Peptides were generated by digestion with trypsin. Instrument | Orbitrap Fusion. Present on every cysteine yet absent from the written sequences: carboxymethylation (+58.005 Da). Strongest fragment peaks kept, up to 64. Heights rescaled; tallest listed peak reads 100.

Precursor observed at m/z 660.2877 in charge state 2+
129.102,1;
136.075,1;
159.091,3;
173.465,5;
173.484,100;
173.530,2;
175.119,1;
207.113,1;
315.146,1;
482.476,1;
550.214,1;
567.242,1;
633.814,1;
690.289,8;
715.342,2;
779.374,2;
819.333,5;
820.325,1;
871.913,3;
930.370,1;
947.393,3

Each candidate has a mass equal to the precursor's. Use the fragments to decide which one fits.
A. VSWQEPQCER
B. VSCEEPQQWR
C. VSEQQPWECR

It's A: VSWQEPQCER. Matches (b and y ions) = 5 for A, 2 for B and 2 for C.

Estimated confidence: near certain
What each peak is:
m/z 175.119: y1
m/z 690.289: y5
m/z 819.333: y6
m/z 947.393: y7
m/z 567.242: y8++
m/z 930.370: y7-NH3
m/z 159.091: immonium W